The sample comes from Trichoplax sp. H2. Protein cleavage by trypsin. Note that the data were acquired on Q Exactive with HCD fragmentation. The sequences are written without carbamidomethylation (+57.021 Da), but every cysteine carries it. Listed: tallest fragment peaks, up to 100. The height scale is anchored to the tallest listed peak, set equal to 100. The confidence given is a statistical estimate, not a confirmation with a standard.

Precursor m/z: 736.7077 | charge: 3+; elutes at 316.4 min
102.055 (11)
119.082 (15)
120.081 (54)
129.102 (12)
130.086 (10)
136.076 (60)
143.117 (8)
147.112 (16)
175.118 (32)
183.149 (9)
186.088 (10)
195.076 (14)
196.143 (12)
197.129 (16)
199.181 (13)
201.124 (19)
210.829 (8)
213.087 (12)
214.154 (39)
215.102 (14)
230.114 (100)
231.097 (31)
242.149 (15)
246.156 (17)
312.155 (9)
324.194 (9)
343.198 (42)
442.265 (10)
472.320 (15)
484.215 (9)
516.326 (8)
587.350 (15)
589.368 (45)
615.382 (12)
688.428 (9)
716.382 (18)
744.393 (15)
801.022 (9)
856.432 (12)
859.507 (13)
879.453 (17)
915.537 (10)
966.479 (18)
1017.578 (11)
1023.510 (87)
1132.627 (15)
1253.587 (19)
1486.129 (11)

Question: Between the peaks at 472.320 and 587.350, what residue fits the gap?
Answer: Taking the difference yields 115.030, in agreement with aspartate (D), residue mass 115.027.

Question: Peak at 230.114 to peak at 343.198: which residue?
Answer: The gap amounts to 113.084; the matching residue is leucine or isoleucine (L/I) at residue mass 113.084.

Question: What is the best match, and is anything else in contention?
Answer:
1) TQIVVEDAVTEGSYEDLLAR 99%

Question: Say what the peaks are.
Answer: imm. E = 102.06, imm. Y = 136.08, y1 = 175.12, int. VT = 201.12, b2-NH3 = 213.09, int. QI-CO = 214.15, b2 = 230.11, int. TE = 231.10, int. QI = 242.15, y2 = 246.16, b3 = 343.20, b4 = 442.27, y4 = 472.32, y5 = 587.35, y6 = 716.38, b8 = 856.43, y7 = 879.45, y8 = 966.48, y9 = 1023.51, y11 = 1253.59

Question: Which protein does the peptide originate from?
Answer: ADF-H domain-containing protein (TRIADDRAFT_57086, B3S0K8, Trichoplax adhaerens), residues 36 to 55.